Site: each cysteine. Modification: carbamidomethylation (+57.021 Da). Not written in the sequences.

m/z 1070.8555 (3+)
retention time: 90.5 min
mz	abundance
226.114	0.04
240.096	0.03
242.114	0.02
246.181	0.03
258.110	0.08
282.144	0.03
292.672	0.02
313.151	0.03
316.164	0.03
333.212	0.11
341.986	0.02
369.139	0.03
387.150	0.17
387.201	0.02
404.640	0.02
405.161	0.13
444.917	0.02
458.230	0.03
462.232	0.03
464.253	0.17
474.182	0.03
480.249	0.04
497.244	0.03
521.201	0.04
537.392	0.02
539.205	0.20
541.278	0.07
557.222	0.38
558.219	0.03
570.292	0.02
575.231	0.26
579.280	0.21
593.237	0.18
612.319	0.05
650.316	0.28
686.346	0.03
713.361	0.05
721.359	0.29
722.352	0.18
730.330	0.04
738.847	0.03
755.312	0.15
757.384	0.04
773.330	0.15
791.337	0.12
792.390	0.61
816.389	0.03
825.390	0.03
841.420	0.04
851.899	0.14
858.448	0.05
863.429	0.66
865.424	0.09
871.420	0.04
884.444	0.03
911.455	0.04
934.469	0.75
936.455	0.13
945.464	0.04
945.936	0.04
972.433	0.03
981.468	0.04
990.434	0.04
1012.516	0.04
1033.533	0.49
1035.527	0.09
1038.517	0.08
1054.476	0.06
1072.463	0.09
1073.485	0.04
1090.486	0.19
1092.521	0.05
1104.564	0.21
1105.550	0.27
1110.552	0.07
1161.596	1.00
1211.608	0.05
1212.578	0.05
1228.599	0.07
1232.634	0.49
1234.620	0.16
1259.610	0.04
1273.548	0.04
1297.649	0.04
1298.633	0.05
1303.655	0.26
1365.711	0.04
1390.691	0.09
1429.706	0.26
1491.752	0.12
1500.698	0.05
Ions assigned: 246.181 y2, 333.212 y3, 464.253 y4, 579.280 y5, 650.316 y6, 721.359 y7, 792.390 y8, 863.429 y9, 934.469 y10, 1033.533 y11, 1104.564 y12, 1161.596 y13, 1232.634 y14, 1303.655 y15, 1390.691 y16, 1491.752 y17, 1012.516 y23 2+, 405.161 b4, 593.237 b6, 791.337 b8, 1090.486 b11, 258.110 b3-H2O, 387.150 b4-H2O, 474.182 b5-H2O, 575.231 b6-H2O, 773.330 b8-H2O, 1072.463 b11-H2O, 316.164 int(PAF), 387.201 int(PAFA)
Best match: STSESTPTPTTPAFAATATSAAGAVAAAAADMSVK
How sure: high, 99%
Modifications: none
Elemental formula: C135H220N36O52S
Calculated mass: 3209.5398 Da
Error: +1.5 ppm
Backbone bonds with an ion: 21 of 34
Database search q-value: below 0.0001
Precursor neutral mass: 3209.545 Da
Order not shown by the fragments: S1-E4, S5-T6, P7-T8, P9-T11, A13-A18, V34-K35

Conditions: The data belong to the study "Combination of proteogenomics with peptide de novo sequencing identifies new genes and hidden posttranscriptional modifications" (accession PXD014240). organism=Sordaria macrospora. Sample details: strain: R19027 (wild type); genotype: wild type; genome: PRJNA391581; material: mycelium; time: 7 days; medium: BMM liquid medium; method: trypsin digestion, pH 8. The proteins were cleaved with trypsin.